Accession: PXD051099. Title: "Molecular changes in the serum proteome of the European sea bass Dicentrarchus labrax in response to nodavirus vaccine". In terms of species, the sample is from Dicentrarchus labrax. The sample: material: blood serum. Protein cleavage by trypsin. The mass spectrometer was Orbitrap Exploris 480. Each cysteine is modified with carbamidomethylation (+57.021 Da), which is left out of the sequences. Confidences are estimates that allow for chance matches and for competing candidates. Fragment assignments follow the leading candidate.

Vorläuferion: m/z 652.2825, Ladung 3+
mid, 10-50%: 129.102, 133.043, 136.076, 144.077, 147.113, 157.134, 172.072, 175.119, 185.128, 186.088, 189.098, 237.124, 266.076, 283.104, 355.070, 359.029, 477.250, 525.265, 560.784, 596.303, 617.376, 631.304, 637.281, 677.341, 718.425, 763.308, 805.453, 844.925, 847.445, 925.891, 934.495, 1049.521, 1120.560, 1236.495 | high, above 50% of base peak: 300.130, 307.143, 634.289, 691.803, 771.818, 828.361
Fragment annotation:
147.113	y1
307.143	y2
477.250	y4
637.281	y5
634.289	y11++
691.803	y12++
771.818	y13++
828.361	y14++
172.072	b2
300.130	b3
129.102	y1-H2O
763.308	y13-NH3++
283.104	b3-NH3
144.077	a2
186.088	internal-GQ
133.043	immonium C(cam)
Proposed sequence: NGQICN(deam)GRGTCVCGICK
Reliability: 98%
Mods: deamidation on N6
Molecular formula: C74H127N27O27S4
Calculated monoisotopic mass: 1953.8278 Da
Intensity explained: 52%
Bonds covered: 9 of 16
Organism: Dicentrarchus labrax